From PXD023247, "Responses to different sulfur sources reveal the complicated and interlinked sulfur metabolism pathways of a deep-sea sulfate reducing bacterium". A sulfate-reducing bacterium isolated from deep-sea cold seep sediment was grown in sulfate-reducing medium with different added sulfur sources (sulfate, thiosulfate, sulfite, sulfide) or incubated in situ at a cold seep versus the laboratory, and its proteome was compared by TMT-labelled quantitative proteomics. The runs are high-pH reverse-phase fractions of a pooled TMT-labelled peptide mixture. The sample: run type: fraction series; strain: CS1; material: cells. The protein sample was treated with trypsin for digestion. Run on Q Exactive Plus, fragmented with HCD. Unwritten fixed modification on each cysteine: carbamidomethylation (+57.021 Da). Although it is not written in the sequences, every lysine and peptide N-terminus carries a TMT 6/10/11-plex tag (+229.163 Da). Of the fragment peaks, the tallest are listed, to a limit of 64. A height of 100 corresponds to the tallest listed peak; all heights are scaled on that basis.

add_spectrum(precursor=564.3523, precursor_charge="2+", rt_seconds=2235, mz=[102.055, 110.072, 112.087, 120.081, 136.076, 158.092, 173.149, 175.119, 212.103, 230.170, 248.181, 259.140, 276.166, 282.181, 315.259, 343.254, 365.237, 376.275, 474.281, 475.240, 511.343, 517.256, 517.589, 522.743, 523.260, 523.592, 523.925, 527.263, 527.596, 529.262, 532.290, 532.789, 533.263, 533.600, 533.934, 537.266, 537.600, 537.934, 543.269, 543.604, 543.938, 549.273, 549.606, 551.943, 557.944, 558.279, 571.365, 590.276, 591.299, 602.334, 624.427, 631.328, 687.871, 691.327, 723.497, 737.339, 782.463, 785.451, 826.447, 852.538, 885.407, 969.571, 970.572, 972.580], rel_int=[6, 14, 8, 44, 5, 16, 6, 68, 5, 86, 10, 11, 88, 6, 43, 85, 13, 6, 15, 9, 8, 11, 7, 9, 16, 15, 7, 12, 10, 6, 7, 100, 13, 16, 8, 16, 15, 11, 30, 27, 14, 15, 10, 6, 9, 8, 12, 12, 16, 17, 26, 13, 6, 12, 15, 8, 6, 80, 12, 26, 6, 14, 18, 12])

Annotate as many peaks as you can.
m/z 175.12: y1+
m/z 276.17: y2+
m/z 785.45: y7+
m/z 343.25: b1+
m/z 511.34: b3+
m/z 624.43: b4+
m/z 723.50: b5+
m/z 852.54: b6+
m/z 158.09: y1-NH3+
m/z 259.14: y2-NH3+
m/z 315.26: a1+
m/z 282.18: internal-PAL
m/z 102.06: immonium E
m/z 112.09: immonium R-NH3
m/z 230.17: whole tag

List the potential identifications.
LPALVETR (confidence 0.99)
Likely interfering peptide: CAETLFFDYHR, charge 3, m/z 563.27; its peaks: y3+ 475.24, b3+ 590.28, b4+ 691.33, y5+ 737.34